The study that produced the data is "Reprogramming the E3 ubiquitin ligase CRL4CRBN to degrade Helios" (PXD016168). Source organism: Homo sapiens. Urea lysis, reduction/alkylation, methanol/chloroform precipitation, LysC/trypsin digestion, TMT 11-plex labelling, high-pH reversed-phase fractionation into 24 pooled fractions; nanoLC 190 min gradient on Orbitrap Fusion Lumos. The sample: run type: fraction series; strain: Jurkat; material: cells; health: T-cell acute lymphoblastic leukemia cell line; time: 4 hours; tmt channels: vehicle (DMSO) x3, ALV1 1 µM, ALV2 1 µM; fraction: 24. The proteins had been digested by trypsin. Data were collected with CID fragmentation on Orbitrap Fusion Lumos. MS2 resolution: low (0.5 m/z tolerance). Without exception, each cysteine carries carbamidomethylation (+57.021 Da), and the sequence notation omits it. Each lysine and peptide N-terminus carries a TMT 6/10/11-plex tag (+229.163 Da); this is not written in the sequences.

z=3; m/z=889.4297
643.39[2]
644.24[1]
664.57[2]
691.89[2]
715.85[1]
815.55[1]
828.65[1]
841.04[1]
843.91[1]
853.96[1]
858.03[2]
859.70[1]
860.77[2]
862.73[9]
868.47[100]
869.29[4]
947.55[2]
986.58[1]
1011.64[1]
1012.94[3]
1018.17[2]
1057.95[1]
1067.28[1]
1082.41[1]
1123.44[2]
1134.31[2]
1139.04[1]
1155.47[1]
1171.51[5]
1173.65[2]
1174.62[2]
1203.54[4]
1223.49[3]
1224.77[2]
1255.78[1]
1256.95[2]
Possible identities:
  QMM[Oxidation]SATAQNREPESVEQLESR, probability 45%
  QM[Oxidation]MSATAQNREPESVEQLESR, probability 45%
The doubt is over which residue is modified.
Protein: Sorting nexin-8 (SNX8, Q9Y5X2)
Residues: 355-375
Protein's organism: Homo sapiens
Labelled peaks (first sequence):
- 947.55: y8
- 1173.65: y10
- 1174.62: y10 isotope
- 1203.54: b19 2+